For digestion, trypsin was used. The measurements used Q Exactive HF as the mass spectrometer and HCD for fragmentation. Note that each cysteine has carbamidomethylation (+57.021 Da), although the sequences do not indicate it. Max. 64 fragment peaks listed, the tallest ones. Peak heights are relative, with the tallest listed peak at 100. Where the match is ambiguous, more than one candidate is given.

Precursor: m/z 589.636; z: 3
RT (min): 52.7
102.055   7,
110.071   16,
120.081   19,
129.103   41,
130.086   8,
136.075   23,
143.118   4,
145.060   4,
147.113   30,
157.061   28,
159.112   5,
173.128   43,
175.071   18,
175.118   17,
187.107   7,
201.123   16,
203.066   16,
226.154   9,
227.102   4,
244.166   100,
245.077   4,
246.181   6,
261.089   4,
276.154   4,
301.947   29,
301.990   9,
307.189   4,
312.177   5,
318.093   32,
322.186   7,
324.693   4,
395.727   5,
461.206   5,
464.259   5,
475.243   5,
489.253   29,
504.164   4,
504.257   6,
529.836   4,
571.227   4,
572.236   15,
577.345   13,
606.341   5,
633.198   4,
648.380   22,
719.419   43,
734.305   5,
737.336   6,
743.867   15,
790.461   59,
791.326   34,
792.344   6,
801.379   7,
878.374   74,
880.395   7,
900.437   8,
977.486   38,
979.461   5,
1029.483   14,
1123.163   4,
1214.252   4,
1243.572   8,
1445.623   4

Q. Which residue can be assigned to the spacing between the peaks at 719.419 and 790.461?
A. The gap is 71.042, which matches alanine (A), residue mass 71.037.

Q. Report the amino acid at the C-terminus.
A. K, that is, lysine.

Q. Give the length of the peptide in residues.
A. It contains 18 residues.

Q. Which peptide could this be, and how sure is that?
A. IAHLAAAAAVSGDDEEVK (firm)

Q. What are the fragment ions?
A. [(102.055, "immonium E"), (110.071, "immonium H"), (129.103, "y1-H2O"), (130.086, "y1-NH3"), (147.113, "y1"), (246.181, "y2"), (322.186, "b3"), (324.693, "b7^2"), (395.727, "b9^2"), (504.257, "y4"), (577.345, "b6"), (648.380, "b7"), (719.419, "b8"), (790.461, "b9"), (791.326, "y7"), (878.374, "y8"), (1243.572, "y13-H2O")]